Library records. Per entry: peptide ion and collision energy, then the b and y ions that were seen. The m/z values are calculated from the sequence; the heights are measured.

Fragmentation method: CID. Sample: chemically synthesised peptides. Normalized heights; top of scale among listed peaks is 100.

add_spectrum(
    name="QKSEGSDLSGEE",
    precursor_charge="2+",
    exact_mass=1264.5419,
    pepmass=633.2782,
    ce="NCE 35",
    Mz=[257.161, 277.103, 334.124, 421.157, 466.720, 473.235, 534.241, 559.752, 617.289, 649.268, 732.316, 736.300, 793.321, 845.400, 922.364, 932.432, 989.453, 1009.396, 1118.496],
    abundance=[4, 7, 7, 94, 6, 6, 23, 100, 14, 18, 5, 9, 53, 74, 14, 40, 14, 57, 10],
    label=["b2", "y2", "y3", "y4", "b9^2", "b4", "y5", "b11^2", "b6", "y6", "b7", "y7", "y8", "b8", "y9", "b9", "b10", "y10", "b11"]
)

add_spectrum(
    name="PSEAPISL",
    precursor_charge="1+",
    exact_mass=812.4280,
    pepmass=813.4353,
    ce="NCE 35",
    Mz=[314.135, 385.172, 429.271, 482.225, 500.308, 595.309, 629.350, 682.341, 716.383],
    abundance=[5, 27, 100, 12, 18, 53, 3, 53, 2],
    label=["b3", "b4", "y4", "b5", "y5", "b6", "y6", "b7", "y7"]
)

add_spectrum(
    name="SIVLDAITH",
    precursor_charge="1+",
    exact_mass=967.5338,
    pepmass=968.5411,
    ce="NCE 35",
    Mz=[300.192, 370.208, 413.276, 441.246, 528.303, 556.273, 599.340, 669.357, 712.424, 768.425, 813.472],
    abundance=[13, 14, 8, 43, 13, 22, 100, 36, 51, 36, 81],
    label=["b3", "y3", "b4", "y4", "b5", "y5", "b6", "y6", "b7", "y7", "b8"]
)

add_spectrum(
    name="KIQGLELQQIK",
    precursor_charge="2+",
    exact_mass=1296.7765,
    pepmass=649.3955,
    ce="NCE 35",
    Mz=[242.186, 260.197, 335.200, 370.245, 388.255, 391.742, 427.266, 436.266, 455.771, 464.777, 516.314, 519.801, 528.806, 540.350, 576.343, 585.348, 629.398, 669.393, 758.441, 782.477, 871.525, 910.536, 928.546, 1038.594, 1056.605, 1151.678, 1169.689],
    abundance=[14, 7, 4, 18, 9, 2, 3, 2, 5, 3, 14, 43, 9, 21, 5, 18, 40, 23, 48, 20, 16, 25, 100, 42, 67, 28, 51],
    label=["b2", "y2", "b6^2", "b3", "y3", "b7^2", "b4", "y7^2", "b8^2", "y8^2", "y4", "b9^2", "y9^2", "b5", "b10^2", "y10^2", "y5", "b6", "y6", "b7", "y7", "b8", "y8", "b9", "y9", "b10", "y10"]
)

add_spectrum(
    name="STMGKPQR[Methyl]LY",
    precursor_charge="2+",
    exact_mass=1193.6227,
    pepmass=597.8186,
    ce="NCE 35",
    Mz=[301.652, 345.700, 377.149, 409.748, 438.259, 450.740, 465.282, 503.779, 505.244, 507.282, 554.303, 690.393, 818.488, 875.510, 1006.550],
    abundance=[4, 1, 5, 3, 5, 4, 2, 16, 4, 7, 3, 100, 3, 11, 3],
    label=["b6^2", "y5^2", "b4", "y6^2", "y7^2", "b8^2", "y3", "y8^2", "b5", "b9^2", "y9^2", "y5", "y6", "y7", "y8"]
)

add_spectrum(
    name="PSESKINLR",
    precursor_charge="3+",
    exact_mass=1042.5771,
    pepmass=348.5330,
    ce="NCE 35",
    Mz=[175.119, 185.092, 258.169, 288.203, 314.135, 321.676, 322.216, 365.732, 401.167, 402.246, 430.253, 473.769, 515.330, 529.262, 730.457],
    abundance=[3, 5, 5, 4, 4, 3, 3, 17, 2, 17, 17, 100, 10, 4, 2],
    label=["y1", "b2", "y4^2", "y2", "b3", "b6^2", "y5^2", "y6^2", "b4", "y3", "y7^2", "y8^2", "y4", "b5", "y6"]
)

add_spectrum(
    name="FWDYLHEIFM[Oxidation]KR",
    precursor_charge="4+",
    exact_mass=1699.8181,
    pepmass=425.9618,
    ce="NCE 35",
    Mz=[175.119, 303.214, 326.173, 334.155, 355.705, 363.867, 418.222, 420.226, 449.182, 450.249, 456.564, 488.755, 518.591, 545.297, 597.318, 612.245, 626.829, 684.342],
    abundance=[9, 1, 4, 11, 3, 2, 15, 3, 3, 6, 100, 17, 57, 15, 2, 2, 10, 8],
    label=["y1", "y2", "y7^3", "b2", "y5^2", "y8^3", "y9^3", "y6^2", "b3", "y3", "y10^3", "y7^2", "y11^3", "y8^2", "y4", "b4", "y9^2", "y10^2"]
)

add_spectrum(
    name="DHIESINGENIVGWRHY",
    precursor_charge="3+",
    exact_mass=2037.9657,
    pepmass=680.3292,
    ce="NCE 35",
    Mz=[253.093, 319.140, 331.164, 348.172, 359.675, 366.177, 409.209, 433.704, 465.751, 475.241, 495.220, 498.225, 522.772, 555.247, 582.252, 587.294, 611.789, 615.804, 661.320, 672.826, 695.336, 718.342, 729.368, 772.884, 782.873, 809.379, 817.410, 837.405, 860.924, 866.400, 893.947, 929.453, 930.494, 995.443, 1044.537, 1109.486, 1222.570, 1230.601, 1321.638],
    abundance=[23, 4, 1, 5, 5, 16, 6, 2, 2, 9, 7, 3, 11, 6, 6, 2, 13, 7, 13, 3, 4, 52, 10, 33, 1, 8, 43, 90, 7, 4, 100, 7, 14, 7, 5, 12, 6, 1, 1],
    label=["b2", "y2", "y4^2", "b6^2", "y5^2", "b3", "y6^2", "b8^2", "y7^2", "y3", "b4", "b9^2", "y8^2", "b10^2", "b5", "y9^2", "b11^2", "y10^2", "y4", "y11^2", "b6", "y5", "y12^2", "y13^2", "b14^2", "b7", "y6", "y14^2", "b15^2", "b8", "y15^2", "b16^2", "y7", "b9", "y8", "b10", "b11", "y10", "b12"]
)

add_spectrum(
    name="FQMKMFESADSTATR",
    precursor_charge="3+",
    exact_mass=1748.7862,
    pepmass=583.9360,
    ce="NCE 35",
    Mz=[175.119, 268.145, 276.167, 325.659, 347.204, 404.693, 407.175, 448.251, 469.215, 471.714, 515.230, 535.270, 542.749, 550.749, 608.269, 650.310, 651.778, 666.310, 672.317, 702.302, 721.348, 737.821, 788.345, 801.866, 808.380, 813.379, 937.422, 942.421, 1029.453, 1100.490],
    abundance=[4, 2, 32, 2, 25, 9, 13, 36, 8, 15, 26, 47, 11, 49, 53, 81, 47, 4, 9, 9, 23, 100, 4, 6, 25, 9, 6, 15, 6, 2],
    label=["y1", "y5^2", "y2", "y6^2", "y3", "y8^2", "b3", "y4", "y9^2", "b7^2", "b8^2", "b4", "y10^2", "b9^2", "y11^2", "y6", "b11^2", "b5", "y12^2", "b12^2", "y7", "b13^2", "b14^2", "y14^2", "y8", "b6", "y9", "b7", "b8", "b9"]
)

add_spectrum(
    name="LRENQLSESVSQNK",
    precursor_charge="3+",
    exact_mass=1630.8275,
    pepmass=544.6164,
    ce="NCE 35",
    Mz=[261.156, 270.192, 288.161, 321.172, 331.677, 377.714, 389.214, 396.198, 399.235, 421.230, 439.714, 476.246, 485.751, 496.256, 513.278, 529.267, 575.315, 578.801, 622.318, 641.337, 662.347, 686.347, 743.368, 754.421, 791.389, 841.453, 878.421, 970.495, 991.505, 1057.527],
    abundance=[6, 1, 1, 6, 4, 32, 14, 4, 1, 16, 10, 100, 26, 6, 5, 25, 24, 23, 27, 10, 30, 11, 18, 12, 15, 6, 22, 3, 2, 2],
    label=["y2", "b2", "y5^2", "b5^2", "y6^2", "b6^2", "y3", "y7^2", "b3", "b7^2", "y8^2", "y4", "b8^2", "y9^2", "b4", "b9^2", "y5", "b10^2", "b11^2", "b5", "y6", "b12^2", "b13^2", "b6", "y7", "b7", "y8", "b8", "y9", "b9"]
)

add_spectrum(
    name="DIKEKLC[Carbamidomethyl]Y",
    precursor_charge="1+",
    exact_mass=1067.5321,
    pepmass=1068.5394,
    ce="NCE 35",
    Mz=[342.112, 357.213, 455.196, 486.256, 583.291, 614.351, 712.333, 727.435, 840.428, 887.466, 953.512],
    abundance=[3, 3, 2, 32, 36, 36, 37, 94, 47, 100, 89],
    label=["y2", "b3", "y3", "b4", "y4", "b5", "y5", "b6", "y6", "b7", "y7"]
)

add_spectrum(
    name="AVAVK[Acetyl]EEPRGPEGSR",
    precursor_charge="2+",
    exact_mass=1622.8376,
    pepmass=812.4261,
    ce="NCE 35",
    Mz=[242.150, 262.151, 319.172, 341.218, 379.699, 385.208, 428.225, 433.735, 448.215, 492.746, 511.324, 540.296, 545.268, 557.268, 602.289, 640.366, 642.321, 653.344, 681.854, 691.855, 725.370, 727.373, 758.390, 769.409, 776.908, 855.443, 866.462, 984.486, 1022.563, 1079.584, 1113.528, 1176.637, 1283.634, 1305.680, 1362.701, 1449.733],
    abundance=[7, 1, 32, 18, 5, 5, 35, 2, 1, 7, 18, 1, 14, 4, 34, 13, 13, 5, 5, 11, 8, 19, 13, 30, 15, 100, 2, 18, 25, 14, 4, 3, 2, 73, 4, 13],
    label=["b3", "y2", "y3", "b4", "y7^2", "b7^2", "y8^2", "b8^2", "y4", "y9^2", "b5", "b10^2", "y5", "y10^2", "y6", "b6", "y11^2", "b12^2", "b13^2", "y12^2", "b14^2", "y13^2", "y7", "b7", "y14^2", "y8", "b8", "y9", "b9", "b10", "y10", "b11", "y11", "b12", "b13", "b14"]
)